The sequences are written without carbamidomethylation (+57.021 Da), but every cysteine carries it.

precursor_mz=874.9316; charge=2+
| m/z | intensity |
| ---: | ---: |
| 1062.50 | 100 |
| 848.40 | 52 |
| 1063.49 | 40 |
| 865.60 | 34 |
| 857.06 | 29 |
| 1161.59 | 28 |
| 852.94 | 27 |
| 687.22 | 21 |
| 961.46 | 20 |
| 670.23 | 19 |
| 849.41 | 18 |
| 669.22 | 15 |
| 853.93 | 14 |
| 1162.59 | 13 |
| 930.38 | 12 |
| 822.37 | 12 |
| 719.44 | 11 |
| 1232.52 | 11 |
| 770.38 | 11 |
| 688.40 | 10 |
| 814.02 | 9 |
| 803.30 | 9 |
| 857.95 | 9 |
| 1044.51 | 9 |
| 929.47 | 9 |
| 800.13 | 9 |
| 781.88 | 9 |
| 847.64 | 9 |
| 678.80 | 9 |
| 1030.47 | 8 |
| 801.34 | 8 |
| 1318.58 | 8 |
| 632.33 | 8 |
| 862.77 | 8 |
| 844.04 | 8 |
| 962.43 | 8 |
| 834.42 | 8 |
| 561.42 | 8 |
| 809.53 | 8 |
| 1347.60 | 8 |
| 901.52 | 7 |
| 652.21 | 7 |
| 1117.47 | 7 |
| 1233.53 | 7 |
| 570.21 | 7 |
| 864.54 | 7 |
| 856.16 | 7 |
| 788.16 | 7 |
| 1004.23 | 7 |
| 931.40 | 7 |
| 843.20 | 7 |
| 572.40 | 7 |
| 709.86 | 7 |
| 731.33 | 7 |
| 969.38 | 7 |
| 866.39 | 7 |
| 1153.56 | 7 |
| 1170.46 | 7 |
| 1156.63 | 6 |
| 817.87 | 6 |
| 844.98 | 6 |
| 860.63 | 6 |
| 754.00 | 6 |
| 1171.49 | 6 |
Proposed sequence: DATNDAVTIESAEATLK (confidence 99%)
Formula: C72H121N19O31
Monoisotopic mass: 1747.8476 Da
Precursor mass error: +0.6 ppm
Backbone bonds with an ion: 11 of 16
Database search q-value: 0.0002
Protein match: Isocitrate dehydrogenase [NADP] (KP509_13G063700, A0A8T2TGD2)
Species: Ceratopteris richardii
Observed mass: 1747.849 Da
Explained peaks: y5 = 561.42, y6 +A = 632.33, y7 +S = 719.44, y8 +E = 848.40, y9 +I = 961.46, y10 +T = 1062.50, y11 +V = 1161.59, y12 +A = 1232.52, y13 +D = 1347.60, y14++ +N = 731.33, y15++ +T = 781.88, b7 = 687.22, b8 +T = 788.16, b9 +I = 901.52, b10 +E = 1030.47, b11 +S = 1117.47, y10-H2O = 1044.51, b6-H2O = 570.21, b7-H2O = 669.22, b7-NH3 = 670.23, b8-H2O = 770.38, b12-H2O = 1170.46, parent-H2O++ = 865.60, b7 M+1 = 688.40, y8 M+1 = 849.41, y9 M+1 = 962.43, y10 M+1 = 1063.49, y11 M+1 = 1162.59, y12 M+1 = 1233.53

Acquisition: The sample was prepared from Ceratopteris richardii. Sample conditions: run type: fraction series; material: frond extract; extract: native extract, size exclusion chromatography. The enzyme used for digestion was trypsin. Instrument for these spectra: Orbitrap Fusion. MS2 resolution: low (0.5 m/z tolerance).